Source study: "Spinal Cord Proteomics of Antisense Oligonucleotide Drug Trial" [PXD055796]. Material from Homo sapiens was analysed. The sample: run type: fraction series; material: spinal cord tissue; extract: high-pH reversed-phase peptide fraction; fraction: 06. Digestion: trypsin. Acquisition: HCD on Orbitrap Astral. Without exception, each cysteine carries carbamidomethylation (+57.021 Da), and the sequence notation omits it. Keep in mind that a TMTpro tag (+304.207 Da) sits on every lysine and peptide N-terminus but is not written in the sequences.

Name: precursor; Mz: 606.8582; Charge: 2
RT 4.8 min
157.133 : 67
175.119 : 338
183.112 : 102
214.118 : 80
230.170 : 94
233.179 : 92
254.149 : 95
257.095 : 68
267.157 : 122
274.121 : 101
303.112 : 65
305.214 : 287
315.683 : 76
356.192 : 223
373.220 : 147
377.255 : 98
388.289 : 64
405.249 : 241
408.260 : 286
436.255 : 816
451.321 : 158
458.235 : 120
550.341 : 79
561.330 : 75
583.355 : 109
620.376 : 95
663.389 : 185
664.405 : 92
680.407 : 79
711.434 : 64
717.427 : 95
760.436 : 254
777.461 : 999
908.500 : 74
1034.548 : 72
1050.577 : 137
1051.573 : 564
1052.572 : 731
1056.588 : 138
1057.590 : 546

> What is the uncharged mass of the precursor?
From (m/z − 1.00728) × 2 we get 1211.702 Da.

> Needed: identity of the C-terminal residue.
R = arginine.

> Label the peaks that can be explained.
y_1 +R 175.119, y_3 +PT 373.220, y_5 +PL 583.355, y_6 +P 680.407, y_7 +P 777.461, b_1 +M 436.255, y_3-NH3 356.192, y_7-NH3 760.436, a_1 408.260, PPPL internal 405.249, cleaved tag 305.214

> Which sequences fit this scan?
1. MPPPLPTR	almost certain

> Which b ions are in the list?
b1.